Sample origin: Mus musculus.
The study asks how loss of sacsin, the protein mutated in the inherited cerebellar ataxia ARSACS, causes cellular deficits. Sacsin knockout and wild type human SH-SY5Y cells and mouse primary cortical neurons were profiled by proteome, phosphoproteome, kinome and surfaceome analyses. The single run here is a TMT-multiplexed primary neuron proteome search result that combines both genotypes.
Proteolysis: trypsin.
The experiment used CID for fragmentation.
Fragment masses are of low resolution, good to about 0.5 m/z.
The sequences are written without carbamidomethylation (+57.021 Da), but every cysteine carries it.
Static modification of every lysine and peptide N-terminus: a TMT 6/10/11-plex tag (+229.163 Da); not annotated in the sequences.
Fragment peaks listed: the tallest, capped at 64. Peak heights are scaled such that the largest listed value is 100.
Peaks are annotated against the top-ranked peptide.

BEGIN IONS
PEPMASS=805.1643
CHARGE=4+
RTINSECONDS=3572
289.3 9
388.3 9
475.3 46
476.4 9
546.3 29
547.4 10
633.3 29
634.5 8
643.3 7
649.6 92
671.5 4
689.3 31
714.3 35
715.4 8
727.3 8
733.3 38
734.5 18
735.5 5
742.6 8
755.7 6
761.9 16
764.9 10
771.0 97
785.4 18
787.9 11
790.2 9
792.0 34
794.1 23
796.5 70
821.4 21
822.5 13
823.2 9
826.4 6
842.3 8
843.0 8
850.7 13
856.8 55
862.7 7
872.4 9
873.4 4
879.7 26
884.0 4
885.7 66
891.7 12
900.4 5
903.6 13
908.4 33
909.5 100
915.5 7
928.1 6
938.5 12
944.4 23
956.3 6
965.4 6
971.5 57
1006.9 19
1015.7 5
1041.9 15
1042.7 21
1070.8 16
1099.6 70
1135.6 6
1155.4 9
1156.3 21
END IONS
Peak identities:
289.3,y2 +NR
388.3,y3 +V
475.3,y4 +S
546.3,y5 +A
633.3,y6 +S
821.4,y8 +ST
908.4,y9 +S
1135.6,y12 +GGI
643.3,b4
714.3,b5 +A
649.6,b8++ +PEK
761.9,b10++ +PQ
826.4,b11++ +E
884.0,b12++ +D
1006.9,b15++ +SGT
1070.8,b17++ +AG
903.6,y19-H2O++
476.4,y4 iso1
547.4,y5 iso1
715.4,b5 iso1
822.5,y8 iso1
Assignment: VNEAAPEKPQEDSGTAGGISSTSASVNR, probability 99%
Modifications: only the fixed ones | Molecular formula: C127[13C]8H223N37[15N]2O51 | Calculated mass: 3216.6264 Da | Precursor mass error: +0.5 ppm | Backbone bonds with an ion: 16 of 27 | Protein match: E3 ubiquitin-protein ligase UBR4 (Ubr4, A2AN08) | Species: Mus musculus